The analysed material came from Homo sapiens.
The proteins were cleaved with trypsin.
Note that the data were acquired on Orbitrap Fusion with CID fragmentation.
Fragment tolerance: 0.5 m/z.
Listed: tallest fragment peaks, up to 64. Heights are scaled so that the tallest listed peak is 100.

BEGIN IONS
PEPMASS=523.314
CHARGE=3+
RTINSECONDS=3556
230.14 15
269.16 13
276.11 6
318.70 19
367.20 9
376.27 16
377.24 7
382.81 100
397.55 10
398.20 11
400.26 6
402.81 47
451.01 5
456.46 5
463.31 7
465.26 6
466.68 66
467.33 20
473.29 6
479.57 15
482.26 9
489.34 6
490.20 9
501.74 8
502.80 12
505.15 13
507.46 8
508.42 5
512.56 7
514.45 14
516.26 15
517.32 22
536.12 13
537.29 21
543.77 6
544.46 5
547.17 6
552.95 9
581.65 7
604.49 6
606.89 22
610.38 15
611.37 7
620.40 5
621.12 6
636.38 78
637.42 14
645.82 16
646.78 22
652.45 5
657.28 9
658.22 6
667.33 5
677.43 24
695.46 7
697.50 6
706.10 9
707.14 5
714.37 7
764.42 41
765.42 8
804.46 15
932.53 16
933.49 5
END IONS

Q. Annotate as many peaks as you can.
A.
482.26: y4
610.38: y6
667.33: y7
764.42: y8
382.81: y8^2
932.53: y10
466.68: y10^2
516.26: y11^2
400.26: b2
537.29: b3
269.16: b3^2
636.38: b4
318.70: b4^2
804.46: b6
402.81: b6^2
543.77: b10^2
697.50: b13^2
465.26: y4-NH3
367.20: y3-H2O or b5^2
517.32: precursor-H2O^3
611.37: y6 iso1
637.42: b4 iso1
765.42: y8 iso1
933.49: y10 iso1

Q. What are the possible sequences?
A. [TMT6plex]-AVHVPAPGGAPPIR
Reliability: 99%